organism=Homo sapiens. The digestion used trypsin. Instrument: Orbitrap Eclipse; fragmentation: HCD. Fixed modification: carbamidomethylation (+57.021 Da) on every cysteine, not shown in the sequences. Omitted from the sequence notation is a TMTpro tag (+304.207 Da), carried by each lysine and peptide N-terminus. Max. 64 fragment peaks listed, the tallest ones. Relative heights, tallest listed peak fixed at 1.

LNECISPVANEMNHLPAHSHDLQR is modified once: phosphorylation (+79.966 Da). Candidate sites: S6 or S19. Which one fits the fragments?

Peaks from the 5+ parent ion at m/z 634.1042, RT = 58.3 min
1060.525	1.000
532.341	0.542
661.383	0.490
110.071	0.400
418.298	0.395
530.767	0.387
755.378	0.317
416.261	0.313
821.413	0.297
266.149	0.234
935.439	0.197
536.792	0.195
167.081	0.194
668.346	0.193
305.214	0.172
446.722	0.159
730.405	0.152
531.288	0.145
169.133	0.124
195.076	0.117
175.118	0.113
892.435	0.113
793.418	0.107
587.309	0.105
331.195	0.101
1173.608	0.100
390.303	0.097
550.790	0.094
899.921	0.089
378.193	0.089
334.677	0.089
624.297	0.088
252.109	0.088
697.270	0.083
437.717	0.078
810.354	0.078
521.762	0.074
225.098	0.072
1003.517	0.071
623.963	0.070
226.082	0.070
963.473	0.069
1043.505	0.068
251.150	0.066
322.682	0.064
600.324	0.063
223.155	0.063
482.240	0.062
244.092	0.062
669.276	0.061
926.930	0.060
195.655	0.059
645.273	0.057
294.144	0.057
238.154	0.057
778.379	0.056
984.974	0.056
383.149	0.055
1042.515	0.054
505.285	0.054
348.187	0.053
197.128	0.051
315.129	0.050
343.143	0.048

The fragment evidence, y9^2 at 530.767, y6 at 755.378 and y9 at 1060.525, agrees with S6 but not with S19. The modification lies on S6, hence LNECIS[+79.9663]PVANEMNHLPAHSHDLQR.

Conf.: 99%
Explained peaks: 1060.525 -> y9; 532.341 -> b2; 661.383 -> b3; 110.071 -> imm(H); 418.298 -> b1; 530.767 -> y9^2; 755.378 -> y6; 416.261 -> y3; 821.413 -> b4; 266.149 -> y4^2; 935.439 -> y16^2; 668.346 -> y5; 305.214 -> intact tag; 446.722 -> y7^2; 531.288 -> y4; 169.133 -> int. PV-28; 175.118 -> y1; 892.435 -> y7; 793.418 -> a4; 587.309 -> y10^2; 1173.608 -> y10; 390.303 -> a1; 899.921 -> y15^2; 378.193 -> y6^2; 334.677 -> y5^2; 624.297 -> y16^3 isotope; 252.109 -> int. NH; 437.717 -> y7-18^2; 521.762 -> y9-18^2; 225.098 -> int. HS; 1003.517 -> b6-98; 623.963 -> y16^3; 226.082 -> int. NE-18; 963.473 -> y8; 1043.505 -> y9-17; 251.150 -> int. HL; 223.155 -> int. HL-28; 482.240 -> y8^2; 244.092 -> int. NE; 926.930 -> y16-17^2; 645.273 -> int. PAHSHD; 778.379 -> y13^2; 984.974 -> y17^2; 383.149 -> int. MNH; 1042.515 -> y9-18; 197.128 -> int. PV; 315.129 -> int. ANE